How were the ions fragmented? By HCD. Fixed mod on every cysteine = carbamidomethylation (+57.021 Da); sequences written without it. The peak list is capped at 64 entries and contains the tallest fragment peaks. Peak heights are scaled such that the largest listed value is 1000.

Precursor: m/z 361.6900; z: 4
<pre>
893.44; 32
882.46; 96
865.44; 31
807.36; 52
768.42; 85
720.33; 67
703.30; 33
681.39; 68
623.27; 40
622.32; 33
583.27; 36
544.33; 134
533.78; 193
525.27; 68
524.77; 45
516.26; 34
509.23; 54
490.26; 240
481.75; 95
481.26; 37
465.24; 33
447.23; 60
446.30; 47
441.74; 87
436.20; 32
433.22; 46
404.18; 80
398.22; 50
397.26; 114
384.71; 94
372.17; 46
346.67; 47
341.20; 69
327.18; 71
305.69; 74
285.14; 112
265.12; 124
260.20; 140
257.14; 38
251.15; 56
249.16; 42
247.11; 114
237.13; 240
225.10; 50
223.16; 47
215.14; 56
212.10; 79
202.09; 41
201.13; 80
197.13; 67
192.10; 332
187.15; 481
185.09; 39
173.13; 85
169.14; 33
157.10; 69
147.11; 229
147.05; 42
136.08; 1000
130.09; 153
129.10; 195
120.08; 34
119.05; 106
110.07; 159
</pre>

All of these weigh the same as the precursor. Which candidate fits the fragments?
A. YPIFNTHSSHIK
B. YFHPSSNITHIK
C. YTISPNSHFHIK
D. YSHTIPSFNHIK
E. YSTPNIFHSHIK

Best fit: C
Per candidate, the matched b and y ions number 3 for A, 3 for B, 15 for C, 3 for D and 5 for E.

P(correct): 90%
Labelled peaks: 110.07 [H immonium]; 120.08 [F immonium]; 129.10 [y(1)-H2O]; 130.09 [y(1)-NH3]; 136.08 [Y immonium]; 147.11 [y(1)]; 157.10 [SP-CO internal]; 173.13 [IS-CO internal]; 185.09 [SP internal]; 187.15 [TI-CO internal]; 197.13 [TI-H2O internal]; 201.13 [IS internal]; 212.10 [PN internal]; 215.14 [TI internal]; 223.16 [HI-CO internal]; 225.10 [SH internal]; 237.13 [a(2)]; 247.11 [b(2)-H2O]; 251.15 [HI internal]; 257.14 [HF-CO internal]; 260.20 [y(2)]; 265.12 [b(2)]; 285.14 [HF internal]; 327.18 [y(8)+++]; 341.20 [y(5)++]; 372.17 [SHF internal]; 384.71 [y(6)++]; 397.26 [y(3)]; 398.22 [FHI internal]; 433.22 [y(7)-NH3++]; 436.20 [PNSH internal]; 441.74 [y(7)++]; 447.23 [b(4)-H2O]; 465.24 [b(4)]; 481.26 [y(8)-H2O++]; 481.75 [y(8)-NH3++]; 490.26 [y(8)++]; 509.23 [SHFH internal]; 524.77 [y(9)-H2O++]; 525.27 [y(9)-NH3++]; 533.78 [y(9)++]; 544.33 [y(4)]; 583.27 [PNSHF internal]; 681.39 [y(5)]; 720.33 [PNSHFH internal]; 768.42 [y(6)]; 865.44 [y(7)-NH3]; 882.46 [y(7)]